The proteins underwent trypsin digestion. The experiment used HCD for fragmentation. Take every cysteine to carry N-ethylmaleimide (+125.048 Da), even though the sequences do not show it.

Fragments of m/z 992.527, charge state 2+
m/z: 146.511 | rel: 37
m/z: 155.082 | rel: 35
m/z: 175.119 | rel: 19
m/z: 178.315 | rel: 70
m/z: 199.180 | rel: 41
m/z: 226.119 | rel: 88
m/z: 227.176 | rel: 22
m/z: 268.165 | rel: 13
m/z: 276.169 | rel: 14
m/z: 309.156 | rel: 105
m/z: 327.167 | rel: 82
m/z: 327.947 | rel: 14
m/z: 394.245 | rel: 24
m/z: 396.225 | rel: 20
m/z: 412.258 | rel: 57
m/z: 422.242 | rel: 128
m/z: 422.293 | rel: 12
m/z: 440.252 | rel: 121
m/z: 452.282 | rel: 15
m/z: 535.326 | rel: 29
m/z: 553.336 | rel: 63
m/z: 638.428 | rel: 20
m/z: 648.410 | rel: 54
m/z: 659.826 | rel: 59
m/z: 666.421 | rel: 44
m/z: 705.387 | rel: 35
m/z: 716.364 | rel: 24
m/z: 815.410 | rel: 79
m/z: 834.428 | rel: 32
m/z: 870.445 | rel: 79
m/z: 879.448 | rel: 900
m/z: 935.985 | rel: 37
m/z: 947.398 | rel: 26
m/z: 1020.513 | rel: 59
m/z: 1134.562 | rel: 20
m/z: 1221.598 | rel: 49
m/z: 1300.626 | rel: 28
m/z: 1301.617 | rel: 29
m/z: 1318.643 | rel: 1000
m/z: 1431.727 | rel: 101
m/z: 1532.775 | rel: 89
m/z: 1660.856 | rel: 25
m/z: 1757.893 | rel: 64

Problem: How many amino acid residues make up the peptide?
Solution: 18 residues long.

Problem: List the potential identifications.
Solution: ILPGATLPSNWESQTLTR
Match confidence: near certain

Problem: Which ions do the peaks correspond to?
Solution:
ion	m/z
internal PG	155.082
y1	175.119
a2	199.180
internal PGA	226.119
b2	227.176
internal LPG	268.165
y2	276.169
internal PGAT	327.167
internal PGATL	440.252
b5	452.282
b6-H2O	535.326
b6	553.336
a7	638.428
b7-H2O	648.410
y11^2	659.826
b7	666.421
y6	705.387
y12^2	716.364
y7	834.428
y16-H2O^2	870.445
y16^2	879.448
y17^2	935.985
y8	1020.513
y9	1134.562
y10	1221.598
y11-H2O	1300.626
y11-NH3	1301.617
y11	1318.643
y12	1431.727
y13	1532.775
y15	1660.856
y16	1757.893

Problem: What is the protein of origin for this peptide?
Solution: BY PROTMAP: gi|342321065|gb|EGU13003.1| Proteophosphoglycan ppg4 [Rhodotorula glutinis ATCC 204091] (FGENESH: predicted gene_5.587, A0A0K3CJ11, Rhodotorula toruloides), residues 1098 to 1115; it is shared, with other genes numbering 1.

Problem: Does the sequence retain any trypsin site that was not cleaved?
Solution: No.